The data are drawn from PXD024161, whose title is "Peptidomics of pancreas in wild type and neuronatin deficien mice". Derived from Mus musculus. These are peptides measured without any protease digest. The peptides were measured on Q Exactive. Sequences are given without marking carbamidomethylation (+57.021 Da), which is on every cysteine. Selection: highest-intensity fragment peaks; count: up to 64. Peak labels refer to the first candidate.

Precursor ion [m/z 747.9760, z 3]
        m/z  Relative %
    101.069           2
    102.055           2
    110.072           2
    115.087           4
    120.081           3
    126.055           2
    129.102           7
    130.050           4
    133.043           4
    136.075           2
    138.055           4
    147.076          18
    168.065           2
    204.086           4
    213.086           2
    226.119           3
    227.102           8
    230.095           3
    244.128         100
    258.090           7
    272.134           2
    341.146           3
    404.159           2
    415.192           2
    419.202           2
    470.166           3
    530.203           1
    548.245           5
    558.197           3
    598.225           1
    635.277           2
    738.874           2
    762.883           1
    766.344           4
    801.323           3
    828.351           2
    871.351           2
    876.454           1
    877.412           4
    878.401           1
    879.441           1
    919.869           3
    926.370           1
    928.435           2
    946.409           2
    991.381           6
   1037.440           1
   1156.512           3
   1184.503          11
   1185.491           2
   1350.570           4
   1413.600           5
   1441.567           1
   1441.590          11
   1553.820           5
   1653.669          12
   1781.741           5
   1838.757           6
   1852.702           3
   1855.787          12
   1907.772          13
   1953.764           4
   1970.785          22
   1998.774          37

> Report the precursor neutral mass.
2240.906 Da, where the mass equals 3 times (m/z − 1.00728).

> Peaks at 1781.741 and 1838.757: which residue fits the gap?
Gap: 57.016 | Match: glycine (G) | Residue mass: 57.021

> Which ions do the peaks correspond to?
147.08: y1; 244.13: y2; 404.16: y3; 801.32: y7; 1970.79: y16; 272.13: b2; 419.20: b3; 548.25: b4; 635.28: b5; 877.41: b7; 1037.44: b8; 1184.50: b9; 1441.59: b11; 1653.67: b13; 1781.74: b14; 1838.76: b15; 919.87: b15++; 1998.77: b16; 130.05: y1-NH3; 226.12: y2-H2O; 227.10: y2-NH3; 1953.76: y16-NH3; 991.38: b16-NH3++; 1156.51: a9; 1413.60: a11; 213.09: internal PD; 230.10: internal PC-CO; 258.09: internal PC; 341.15: internal PDQ; 470.17: internal PCPD; 558.20: internal PDQGC; 598.23: internal PCPDQ; 102.06: imm(E); 120.08: imm(F); 133.04: imm(C(cam))

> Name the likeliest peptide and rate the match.
RDFESNKCFPCPDQGCPQ
Est. probability: 0.99

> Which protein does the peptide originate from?
Inactive pancreatic lipase-related protein 1 (Pnliprp1, Q5BKQ4), residues 307 to 324.

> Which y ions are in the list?
y1, y2, y3, y7 and y16.

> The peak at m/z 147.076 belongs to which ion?
The peak at m/z 147.076 belongs to y1, i.e. the last residue (Q), charge 1+.

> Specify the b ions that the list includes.
b2, b3, b4, b5, b7, b8, b9, b11, b13, b14, b15 and b16.